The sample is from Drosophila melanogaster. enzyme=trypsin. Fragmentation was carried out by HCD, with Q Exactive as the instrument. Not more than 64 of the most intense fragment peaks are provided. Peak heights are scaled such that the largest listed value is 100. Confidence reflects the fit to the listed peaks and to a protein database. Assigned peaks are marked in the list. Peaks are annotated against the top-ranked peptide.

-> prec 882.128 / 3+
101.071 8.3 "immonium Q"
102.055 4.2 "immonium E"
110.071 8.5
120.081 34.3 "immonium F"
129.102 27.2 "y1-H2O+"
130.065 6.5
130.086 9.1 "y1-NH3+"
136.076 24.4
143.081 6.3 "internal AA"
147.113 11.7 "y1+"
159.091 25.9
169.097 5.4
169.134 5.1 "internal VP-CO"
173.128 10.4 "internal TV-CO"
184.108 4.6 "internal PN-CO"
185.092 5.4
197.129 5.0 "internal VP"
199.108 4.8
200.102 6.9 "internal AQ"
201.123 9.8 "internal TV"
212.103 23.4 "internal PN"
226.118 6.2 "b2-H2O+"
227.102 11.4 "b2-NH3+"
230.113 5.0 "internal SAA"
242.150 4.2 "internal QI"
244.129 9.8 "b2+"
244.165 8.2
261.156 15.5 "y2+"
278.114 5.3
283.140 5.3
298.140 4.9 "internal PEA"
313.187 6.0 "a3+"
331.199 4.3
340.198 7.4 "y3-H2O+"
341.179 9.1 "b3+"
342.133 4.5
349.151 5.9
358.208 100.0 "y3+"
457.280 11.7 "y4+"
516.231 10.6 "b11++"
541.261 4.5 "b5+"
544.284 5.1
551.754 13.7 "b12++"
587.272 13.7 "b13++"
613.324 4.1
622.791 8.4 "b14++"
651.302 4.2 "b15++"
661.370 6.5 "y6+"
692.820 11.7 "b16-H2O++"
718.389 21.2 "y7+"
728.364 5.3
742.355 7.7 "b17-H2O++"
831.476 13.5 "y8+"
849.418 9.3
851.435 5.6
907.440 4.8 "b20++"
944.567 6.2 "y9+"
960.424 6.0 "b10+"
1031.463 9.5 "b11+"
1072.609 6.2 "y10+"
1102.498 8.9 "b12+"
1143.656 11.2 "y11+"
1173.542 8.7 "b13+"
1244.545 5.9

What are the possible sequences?
KDPEASSSSAAAAAGTVAQILGGFVPNK [99%]

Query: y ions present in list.
y1, y2, y3, y4, y6, y7, y8, y9, y10 and y11.

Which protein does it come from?
ATP-dependent RNA helicase DHX15 homolog (Dhx15, Q7K3M5), residues 18 to 45.